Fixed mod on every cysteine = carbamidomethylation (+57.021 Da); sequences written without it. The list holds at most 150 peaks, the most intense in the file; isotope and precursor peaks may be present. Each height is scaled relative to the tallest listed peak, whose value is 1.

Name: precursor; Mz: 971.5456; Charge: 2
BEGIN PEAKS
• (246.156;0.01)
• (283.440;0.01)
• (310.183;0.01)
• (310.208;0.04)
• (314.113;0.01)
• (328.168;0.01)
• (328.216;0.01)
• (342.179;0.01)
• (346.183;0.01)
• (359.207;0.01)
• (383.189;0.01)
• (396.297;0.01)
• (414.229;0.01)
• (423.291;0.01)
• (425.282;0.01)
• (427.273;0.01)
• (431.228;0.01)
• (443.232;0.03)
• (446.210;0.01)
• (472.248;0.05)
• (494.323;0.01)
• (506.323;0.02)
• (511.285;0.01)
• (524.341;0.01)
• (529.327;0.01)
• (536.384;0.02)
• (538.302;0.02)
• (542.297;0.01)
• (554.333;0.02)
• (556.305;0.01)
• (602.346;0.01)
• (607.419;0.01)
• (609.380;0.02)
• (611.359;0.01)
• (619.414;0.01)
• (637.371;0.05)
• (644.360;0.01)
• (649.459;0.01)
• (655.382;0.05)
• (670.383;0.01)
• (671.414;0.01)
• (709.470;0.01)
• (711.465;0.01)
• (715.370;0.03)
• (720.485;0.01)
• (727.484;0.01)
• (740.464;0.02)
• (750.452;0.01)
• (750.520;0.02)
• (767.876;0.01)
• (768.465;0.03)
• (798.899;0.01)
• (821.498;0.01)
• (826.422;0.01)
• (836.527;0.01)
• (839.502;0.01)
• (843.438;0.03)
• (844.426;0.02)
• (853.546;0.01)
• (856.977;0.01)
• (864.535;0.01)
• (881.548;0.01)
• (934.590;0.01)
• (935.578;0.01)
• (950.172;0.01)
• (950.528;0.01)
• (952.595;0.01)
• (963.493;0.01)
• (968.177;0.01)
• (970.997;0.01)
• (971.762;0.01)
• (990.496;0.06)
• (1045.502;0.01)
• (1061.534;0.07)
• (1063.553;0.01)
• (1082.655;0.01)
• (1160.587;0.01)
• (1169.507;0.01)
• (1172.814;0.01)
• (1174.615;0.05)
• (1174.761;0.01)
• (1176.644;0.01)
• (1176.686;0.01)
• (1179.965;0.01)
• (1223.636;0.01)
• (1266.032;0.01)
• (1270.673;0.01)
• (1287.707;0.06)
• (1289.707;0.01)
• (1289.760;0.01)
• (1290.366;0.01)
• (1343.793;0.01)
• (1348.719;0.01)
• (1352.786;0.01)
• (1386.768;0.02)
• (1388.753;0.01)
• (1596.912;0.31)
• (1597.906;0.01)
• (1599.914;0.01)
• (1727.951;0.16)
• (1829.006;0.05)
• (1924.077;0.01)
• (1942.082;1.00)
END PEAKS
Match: ITMPLVLLAFQDKPEAR
Posterior probability: 99%
Modified residues: none | Calculated mass: 1941.0758 Da | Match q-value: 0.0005 | Species: Mus musculus | Specificity: one end was not made by the enzyme | Residues whose order the peaks leave open: D12-K13, P14-E15, A16-R17
Peaks accounted for:
p+ 1942.082
y14+ 1596.912
y15+ 1727.951
y9+ 1061.534
y8+ 990.496
y11+ 1287.707
b6-H2O+ 637.371
y4+ 472.248
b6+ 655.382
y10+ 1174.615
y16+ 1829.006
b4+ 443.232
b7+ 768.465
y6+ 715.370
y7+ 843.438
y12+ 1386.768
b5-H2O+ 538.302
b7-H2O+ 750.452
b3+ 346.183
b5+ 556.305
b3-H2O+ 328.168
int PLVLLA 607.419
y11++ 644.360
b8+ 881.548
b9+ 952.595
y2+ 246.156
b9-H2O+ 934.590
y14+ isotope 1597.906
y11-NH3+ 1270.673

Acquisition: Biological source: Mus musculus. The sample: material: sperm from caudal epididymis; time: 8 weeks old; multiplexed genotypes: Tmem232 knockout and wild type. Proteins were proteolysed with trypsin. Tandem mass spectra were obtained on timsTOF Pro. Peaks come from MaxQuant's processed lists, in which most multiply charged fragments are given as 1+.